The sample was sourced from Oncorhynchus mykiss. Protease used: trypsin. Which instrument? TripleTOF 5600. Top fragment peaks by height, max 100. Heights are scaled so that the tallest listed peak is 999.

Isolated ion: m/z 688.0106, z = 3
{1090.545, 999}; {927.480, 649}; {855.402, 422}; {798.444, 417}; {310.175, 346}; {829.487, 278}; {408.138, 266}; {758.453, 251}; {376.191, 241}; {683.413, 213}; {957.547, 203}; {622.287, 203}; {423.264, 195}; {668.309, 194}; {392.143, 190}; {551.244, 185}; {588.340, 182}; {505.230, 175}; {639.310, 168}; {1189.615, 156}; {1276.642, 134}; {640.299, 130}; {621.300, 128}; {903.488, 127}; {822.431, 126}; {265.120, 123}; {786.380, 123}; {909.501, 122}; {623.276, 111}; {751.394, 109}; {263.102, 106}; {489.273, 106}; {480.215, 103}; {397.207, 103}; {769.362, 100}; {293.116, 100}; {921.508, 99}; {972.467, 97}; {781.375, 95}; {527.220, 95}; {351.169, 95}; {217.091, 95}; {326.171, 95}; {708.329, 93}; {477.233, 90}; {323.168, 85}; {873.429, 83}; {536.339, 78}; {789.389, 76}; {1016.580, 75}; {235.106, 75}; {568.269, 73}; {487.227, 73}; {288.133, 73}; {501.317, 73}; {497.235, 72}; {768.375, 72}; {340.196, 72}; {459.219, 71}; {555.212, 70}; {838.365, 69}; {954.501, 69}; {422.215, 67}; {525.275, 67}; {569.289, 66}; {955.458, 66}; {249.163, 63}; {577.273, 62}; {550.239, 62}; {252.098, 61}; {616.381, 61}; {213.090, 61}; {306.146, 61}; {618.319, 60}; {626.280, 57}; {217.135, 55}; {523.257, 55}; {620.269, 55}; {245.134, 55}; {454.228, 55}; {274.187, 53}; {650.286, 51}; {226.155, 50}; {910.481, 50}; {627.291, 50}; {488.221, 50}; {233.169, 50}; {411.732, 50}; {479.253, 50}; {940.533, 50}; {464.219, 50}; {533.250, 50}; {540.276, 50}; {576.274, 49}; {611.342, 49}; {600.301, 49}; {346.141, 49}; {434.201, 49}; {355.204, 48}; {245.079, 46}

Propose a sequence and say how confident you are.
NGPVEAAFSVYEDFLLYK
Posterior probability: 0.99
Alternatives: none close

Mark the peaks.
ion	m/z
int(FS)	235.106
b3-NH3	252.098
int(DF)	263.102
int(AFS-H2O)	288.133
int(AFS)	306.146
y2	310.175
int(PVE)	326.171
b4-NH3	351.169
int(EDF)	392.143
int(PVEA)	397.207
int(YED)	408.138
y3	423.264
b5-NH3	480.215
int(DFLL)	489.273
b5	497.235
int(EDFL)	505.230
y4	536.339
a6	540.276
b6-NH3	551.244
int(YEDF)	555.212
b6	568.269
b7-H2O	621.300
b7-NH3	622.287
b7	639.310
y5	683.413
b8-H2O	768.375
b8-NH3	769.362
b8	786.380
y6	798.444
b9-H2O	855.402
y7	927.480
b10-NH3	955.458
b10	972.467
y8	1090.545
y9	1189.615
y10	1276.642

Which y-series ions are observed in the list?
y2, y3, y4, y5, y6, y7, y8, y9 and y10.